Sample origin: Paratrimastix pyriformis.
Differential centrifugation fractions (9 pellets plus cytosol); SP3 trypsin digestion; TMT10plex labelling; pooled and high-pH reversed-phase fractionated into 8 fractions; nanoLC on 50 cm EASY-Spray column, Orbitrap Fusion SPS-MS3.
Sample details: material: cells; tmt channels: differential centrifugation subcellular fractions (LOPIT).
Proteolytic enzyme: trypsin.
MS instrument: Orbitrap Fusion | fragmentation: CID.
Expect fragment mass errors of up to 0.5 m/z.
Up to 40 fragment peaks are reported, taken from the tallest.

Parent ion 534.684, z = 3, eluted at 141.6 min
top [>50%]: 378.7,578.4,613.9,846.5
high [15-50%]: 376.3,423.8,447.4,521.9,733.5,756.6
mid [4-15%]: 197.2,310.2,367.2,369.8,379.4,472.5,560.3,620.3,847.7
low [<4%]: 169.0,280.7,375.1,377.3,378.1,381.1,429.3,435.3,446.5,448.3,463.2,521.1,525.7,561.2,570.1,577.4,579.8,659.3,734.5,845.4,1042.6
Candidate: [+229.1629]-TAAFLIPVLAK[+229.1629] (confidence 0.99)
Molecular formula: C72[13C]8H134N14[15N]2O17
Share of listed intensity explained: 90%
From protein: RNA helicase (PAPYR_12712, A0ABQ8U823)
Observed mass: 1601.030 Da
Explained peaks:
y5 2+ 378.7
b6 846.5
b10 2+ 613.9
b9 2+ 578.4
b6 2+ 423.8
y5 756.6
y2 447.4
y1 376.3
b5 733.5
b8 2+ 521.9
y3 560.3
b6 isotope 847.7
b7 2+ 472.5
b5 2+ 367.2
y5-H2O 2+ 369.8
b4 620.3
y2 isotope 448.3
y1 isotope 377.3
y6 2+ 435.3
y3 isotope 561.2
b5 isotope 734.5
b7-H2O 2+ 463.2
b8 1042.6
y2-H2O 429.3